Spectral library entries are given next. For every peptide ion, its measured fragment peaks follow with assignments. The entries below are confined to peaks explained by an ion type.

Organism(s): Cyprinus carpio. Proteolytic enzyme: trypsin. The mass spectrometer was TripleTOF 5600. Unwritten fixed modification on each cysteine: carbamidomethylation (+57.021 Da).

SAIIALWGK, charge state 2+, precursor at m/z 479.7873
129.102 16 y1-18
131.081 23 a2
147.113 7 y1
159.076 29 b2
204.134 16 y2
244.164 7 a3
272.163 34 b3
300.171 13 int LW
373.181 11 y3-17
390.212 52 y3
503.290 36 y4
574.338 100 y5
687.418 87 y6
800.504 50 y7
ID confidence: 0.99

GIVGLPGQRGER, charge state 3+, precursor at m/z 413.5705
112.088 2 immonium R-17
143.118 34 a2
171.114 10 b2
175.117 6 y1
270.184 3 b3
283.141 2 int PGQ
304.163 3 y2
351.684 2 y6^2
361.181 4 y3
391.699 14 y7-17^2
400.213 32 y7^2
456.760 4 y8^2
485.264 68 y9^2
526.283 2 y10-17^2
534.800 100 y10^2
625.301 9 int PGQRGE
685.339 9 y6-17
782.391 21 y7-17
799.411 5 y7
894.489 4 y8-18
912.497 1 y8
952.488 2 y9-17
969.521 1 y9
ID confidence: 0.99

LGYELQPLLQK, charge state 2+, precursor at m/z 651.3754
129.104 54 y1-18
130.086 20 y1-17
136.076 71 immonium Y
143.121 28 a2
147.112 20 y1
334.182 28 b3
388.257 24 y3
435.224 34 a4
463.222 29 b4
501.342 20 y4
598.399 100 y5
839.534 24 y7
968.559 20 y8
ID confidence: 0.99